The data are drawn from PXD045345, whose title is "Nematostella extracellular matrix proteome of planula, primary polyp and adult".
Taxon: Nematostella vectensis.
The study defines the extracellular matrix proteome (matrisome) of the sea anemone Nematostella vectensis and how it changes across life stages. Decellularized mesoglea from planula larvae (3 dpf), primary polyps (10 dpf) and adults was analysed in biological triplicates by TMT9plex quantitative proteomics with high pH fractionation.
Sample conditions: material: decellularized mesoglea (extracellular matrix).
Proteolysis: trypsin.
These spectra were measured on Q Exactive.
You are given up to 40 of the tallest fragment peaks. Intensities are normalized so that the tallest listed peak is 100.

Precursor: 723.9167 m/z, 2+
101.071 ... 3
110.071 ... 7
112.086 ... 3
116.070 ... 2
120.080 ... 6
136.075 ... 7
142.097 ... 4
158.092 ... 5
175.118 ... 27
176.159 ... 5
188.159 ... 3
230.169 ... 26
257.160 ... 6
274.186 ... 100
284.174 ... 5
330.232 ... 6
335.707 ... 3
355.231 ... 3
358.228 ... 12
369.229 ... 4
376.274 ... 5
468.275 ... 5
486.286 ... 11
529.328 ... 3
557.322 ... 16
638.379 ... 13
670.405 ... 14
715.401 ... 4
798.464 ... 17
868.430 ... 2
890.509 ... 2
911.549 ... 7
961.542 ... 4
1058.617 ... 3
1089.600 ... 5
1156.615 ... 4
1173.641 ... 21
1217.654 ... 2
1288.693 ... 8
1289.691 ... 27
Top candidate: (tmt)-QQAIQLFDVR - 99%
PTMs: a TMT 6/10/11-plex tag on the N-terminus
Error: -0.3 ppm
Bonds covered: 9 of 9
Residues the ladder does not order: none
Peak annotations: y(2) at 274.186; y(1) at 175.118; whole tag at 230.169; b(8) at 1173.641; b(5) at 798.464; b(3) at 557.322; b(4) at 670.405; b(1) at 358.228; b(2) at 486.286; b(6) at 911.549; a(1) at 330.232; imm F at 120.080; y(2)-NH3 at 257.160; y(9) at 1089.600; b(2)-H2O at 468.275; y(1)-NH3 at 158.092; precursor-NH3++ at 715.401; b(8)-NH3 at 1156.615; y(8) at 961.542; imm Q at 101.071; b(7) at 1058.617; a(3) at 529.328; IQL internal at 355.231; imm R-NH3 at 112.086; y(7) at 890.509